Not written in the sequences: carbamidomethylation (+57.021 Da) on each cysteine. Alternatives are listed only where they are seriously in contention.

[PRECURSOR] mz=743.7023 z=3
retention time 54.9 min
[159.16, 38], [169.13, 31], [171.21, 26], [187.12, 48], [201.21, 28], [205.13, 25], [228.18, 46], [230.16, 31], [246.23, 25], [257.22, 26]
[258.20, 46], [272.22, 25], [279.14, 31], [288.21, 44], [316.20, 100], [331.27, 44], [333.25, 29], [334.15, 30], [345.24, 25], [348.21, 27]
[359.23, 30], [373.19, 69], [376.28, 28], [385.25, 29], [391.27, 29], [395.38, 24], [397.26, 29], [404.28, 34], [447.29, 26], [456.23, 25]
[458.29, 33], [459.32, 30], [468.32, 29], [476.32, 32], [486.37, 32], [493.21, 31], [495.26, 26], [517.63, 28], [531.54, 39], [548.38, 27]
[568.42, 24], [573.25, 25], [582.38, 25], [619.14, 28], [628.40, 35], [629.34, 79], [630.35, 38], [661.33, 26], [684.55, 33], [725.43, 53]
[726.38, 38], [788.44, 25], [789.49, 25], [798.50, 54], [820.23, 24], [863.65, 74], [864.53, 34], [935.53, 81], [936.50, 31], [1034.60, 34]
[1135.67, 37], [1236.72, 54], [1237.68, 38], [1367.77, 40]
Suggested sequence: EGFGISTGLMTTVHSYTATQK
Certainty: 99%
Formula: C97H153N25O33S
Theoretical neutral mass: 2228.0783 Da
Precursor error: +3.0 ppm
Share of listed intensity explained: 47%
Cleavages seen: 14 of 20
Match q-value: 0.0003
Neutral mass: 2228.085 Da
Order taken from the database: E1-G2, T7-L9, S15-Y16, T19-K21
Peak labels: [(376.28, "y3"), (447.29, "y4"), (548.38, "y5"), (798.50, "y7"), (935.53, "y8"), (468.32, "y8^2"), (1034.60, "y9"), (1135.67, "y10"), (568.42, "y10^2"), (1236.72, "y11"), (619.14, "y11^2"), (1367.77, "y12"), (684.55, "y12^2"), (820.23, "y15^2"), (863.65, "y16^2"), (187.12, "b2"), (334.15, "b3"), (391.27, "b4"), (257.22, "y2-18"), (359.23, "y3-17"), (169.13, "b2-18"), (316.20, "b3-18"), (373.19, "b4-18"), (573.25, "b6-18"), (159.16, "a2"), (936.50, "y8 isotope"), (1237.68, "y11 isotope")]

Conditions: In terms of species, the sample is from Trypanosoma brucei. The sample: strain: procyclic form 29-13; material: mitochondrial extract; extract: streptavidin pulldown of biotinylated proteins; genotype: RESC6-TurboID, RESC14 RNAi. Digestion: trypsin. Mass spectrometer: Orbitrap Fusion Lumos. Fragmentation method: HCD. MS2 resolution: low (0.5 m/z tolerance).